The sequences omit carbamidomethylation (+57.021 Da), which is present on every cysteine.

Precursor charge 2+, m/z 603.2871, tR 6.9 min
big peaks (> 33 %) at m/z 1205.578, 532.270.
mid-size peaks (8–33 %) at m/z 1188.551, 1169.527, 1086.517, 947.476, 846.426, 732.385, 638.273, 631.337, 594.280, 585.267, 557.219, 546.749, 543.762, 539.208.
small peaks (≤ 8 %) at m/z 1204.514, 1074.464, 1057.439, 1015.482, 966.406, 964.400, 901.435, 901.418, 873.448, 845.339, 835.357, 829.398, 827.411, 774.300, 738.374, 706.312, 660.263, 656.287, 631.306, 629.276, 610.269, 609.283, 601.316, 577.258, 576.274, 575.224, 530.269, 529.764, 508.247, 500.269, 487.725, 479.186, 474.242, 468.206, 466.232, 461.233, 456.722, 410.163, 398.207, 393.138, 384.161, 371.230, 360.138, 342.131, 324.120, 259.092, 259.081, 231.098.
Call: EETNTVANEAK 0.99
Mods: none; Elemental formula: C48H80N14O22; Calculated mass: 1204.5572 Da; Precursor error: +2.1 ppm; Bond coverage: 6 of 10; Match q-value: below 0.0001; Neutral mass: 1204.560 Da
Identified fragments: {"y5": 532.270, "y6": 631.337, "y9": 947.476, "y7": 732.385, "y8": 846.426, "precursor-H2O++": 594.280, "b5-H2O": 557.219, "b3-H2O": 342.131, "b2": 259.092, "b6-H2O": 656.287, "b5": 575.224, "y4": 461.233, "y8-NH3": 829.398, "a2": 231.098, "y9++": 474.242, "b3": 360.138}

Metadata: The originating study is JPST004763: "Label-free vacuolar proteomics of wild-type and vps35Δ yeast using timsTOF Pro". Source species: Saccharomyces cerevisiae. Vacuoles were isolated from wild-type and vps35 deletion Saccharomyces cerevisiae grown to stationary phase and analysed by label-free proteomics. The aim was to identify retromer cargoes that accumulate in vacuoles when the retromer subunit Vps35 is missing. Sample details: strain: BY4741; material: isolated vacuoles; genotype: vps35 deletion; time: stationary phase. The protein sample was treated with trypsin for digestion. Acquisition instrument: timsTOF Pro.